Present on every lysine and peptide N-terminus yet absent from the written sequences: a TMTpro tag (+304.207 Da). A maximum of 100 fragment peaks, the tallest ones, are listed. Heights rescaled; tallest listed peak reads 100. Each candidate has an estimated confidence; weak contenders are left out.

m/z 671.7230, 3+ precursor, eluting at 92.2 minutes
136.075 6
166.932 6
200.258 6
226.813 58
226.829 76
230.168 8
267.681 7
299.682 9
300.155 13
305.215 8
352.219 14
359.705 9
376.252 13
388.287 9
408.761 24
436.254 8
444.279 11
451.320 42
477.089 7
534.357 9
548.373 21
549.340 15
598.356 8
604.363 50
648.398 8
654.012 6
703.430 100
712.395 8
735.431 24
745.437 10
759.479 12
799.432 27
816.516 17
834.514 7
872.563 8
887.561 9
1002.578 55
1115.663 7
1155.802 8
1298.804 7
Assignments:
451.320,y1 +K
598.356,y2 +M(ox)
299.682,y2(2+)
712.395,y3 +N
799.432,y4 +S
376.252,b1 +A
604.363,b3 +LD
703.430,b4 +V
816.516,b5 +L
1002.578,b7 +AD
1115.663,b8 +L
534.357,y2-CH4SO
267.681,y2-CH4SO(2+)
648.398,y3-CH4SO
735.431,y4-CH4SO
300.155,LAD internal
305.215,whole tag
Top hit: ALDVLADLVSNM(ox)K, 99%
Modifications: oxidation on M12
Molecular formula: C76[13C]14H155N17[15N]4O27S
Precursor mass error: -0.1 ppm
Measured neutral mass: 2012.147 Da
Residues whose order the peaks leave open: L2-D3, A6-D7

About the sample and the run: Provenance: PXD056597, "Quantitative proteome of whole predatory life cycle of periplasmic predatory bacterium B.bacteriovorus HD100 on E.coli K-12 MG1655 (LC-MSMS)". The sample was prepared from Bdellovibrio bacteriovorus HD100. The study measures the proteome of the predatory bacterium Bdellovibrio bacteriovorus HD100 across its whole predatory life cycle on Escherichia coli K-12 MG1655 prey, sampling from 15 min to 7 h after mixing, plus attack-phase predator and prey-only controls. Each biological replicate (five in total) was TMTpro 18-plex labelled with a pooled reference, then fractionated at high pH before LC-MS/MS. The sample: strain: HD100 and K-12 MG1655; material: cell pellet; genotype: wild type; medium: Ca/HEPES buffer. Peptides were produced with trypsin as the protease. Spectra were acquired on Orbitrap Fusion Lumos.